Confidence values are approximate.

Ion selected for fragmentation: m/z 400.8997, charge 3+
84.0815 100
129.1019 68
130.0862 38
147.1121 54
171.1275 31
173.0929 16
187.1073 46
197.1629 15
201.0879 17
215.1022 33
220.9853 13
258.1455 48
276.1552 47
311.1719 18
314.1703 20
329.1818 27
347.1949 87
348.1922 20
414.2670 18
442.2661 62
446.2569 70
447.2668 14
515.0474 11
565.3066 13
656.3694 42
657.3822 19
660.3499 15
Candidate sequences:
* KAELVDVVAEK, 0.99
PTMs: none | Formula: C53H93N13O18 | Matched intensity: 84% | Protein's organism: Streptococcus pneumoniae | Measured neutral mass: 1199.677 Da
Fragment assignments: {"147.1121": "y1 +K", "276.1552": "y2 +E", "347.1949": "y3 +A", "446.2569": "y4 +V", "660.3499": "y6 +DV", "329.1818": "b3 +KAE", "442.2661": "b4 +L", "656.3694": "b6 +VD", "129.1019": "y1-H2O", "130.0862": "y1-NH3", "258.1455": "y2-H2O", "311.1719": "b3-H2O", "173.0929": "int(AE-CO)", "187.1073": "int(VD-CO)", "201.0879": "int(AE)", "215.1022": "int(VD)", "314.1703": "int(AEL)", "84.0815": "imm. K-NH3"}

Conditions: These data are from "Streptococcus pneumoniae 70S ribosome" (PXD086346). Species: Streptococcus pneumoniae TIGR4. Sample details: strain: TIGR4; material: purified 70S ribosome; genotype: wild type; extract: in-gel trypsin digest, three gel slices. enzyme=trypsin. These spectra were measured on Q Exactive HF.